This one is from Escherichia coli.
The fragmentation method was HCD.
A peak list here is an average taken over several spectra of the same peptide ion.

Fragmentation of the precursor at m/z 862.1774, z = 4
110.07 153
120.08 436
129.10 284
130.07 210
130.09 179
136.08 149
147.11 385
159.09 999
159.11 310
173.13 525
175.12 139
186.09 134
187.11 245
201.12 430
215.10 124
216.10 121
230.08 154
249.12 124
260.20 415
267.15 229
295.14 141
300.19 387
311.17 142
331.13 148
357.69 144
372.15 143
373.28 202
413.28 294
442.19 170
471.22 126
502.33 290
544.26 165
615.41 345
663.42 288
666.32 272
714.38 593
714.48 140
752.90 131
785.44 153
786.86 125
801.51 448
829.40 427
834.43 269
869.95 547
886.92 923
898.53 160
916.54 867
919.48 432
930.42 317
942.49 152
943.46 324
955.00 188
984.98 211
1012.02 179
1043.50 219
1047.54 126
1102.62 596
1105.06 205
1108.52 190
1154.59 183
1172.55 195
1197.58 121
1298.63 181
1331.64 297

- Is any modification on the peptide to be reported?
  Yes. Mods: carbamidomethylation on C8 and carbamidomethylation on C9.

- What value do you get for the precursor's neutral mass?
  3444.680 Da, found by subtracting 1.00728 from the m/z and multiplying the difference by 4.

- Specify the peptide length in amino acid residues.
  Residue count: 30.

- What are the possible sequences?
  SIVLLHPC[Carbamidomethyl]C[Carbamidomethyl]HNPTGADLTNDQWDSVIEILK
Assignment confidence: 99%

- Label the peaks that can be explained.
  imm. W at 159.09, b16++ at 886.92, y8+ at 916.54, y9+ at 1102.62, a2+ at 173.13, y7+ at 801.51, b2+ at 201.12, b15++ at 829.40, y2+ at 260.20, b3+ at 300.19, y1+ at 147.11, y5+ at 615.41, b17++ at 943.46, internal-SV-CO at 159.11, b11+ at 1331.64, b4+ at 413.28, y4+ at 502.33, b6+ at 663.42, y1-H2O+ at 129.10, b11++ at 666.32, internal-SV at 187.11, b18-H2O++ at 984.98, y3+ at 373.28, b21++ at 1172.55, b20++ at 1108.52, y1-NH3+ at 130.09, internal-PTGAD at 442.19, y8-H2O+ at 898.53, internal-ND at 230.08, imm. H at 110.07, internal-TND at 331.13, y6+ at 714.48, internal-TN at 216.10

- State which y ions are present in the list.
  y1, y2, y3, y4, y5, y6, y7, y8 and y9.

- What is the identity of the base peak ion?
  The annotation at m/z 159.09 is imm. W, which stands for the immonium ion of tryptophan.

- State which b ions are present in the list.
  b2, b3, b4, b6, b11, b15, b16, b17, b20 and b21.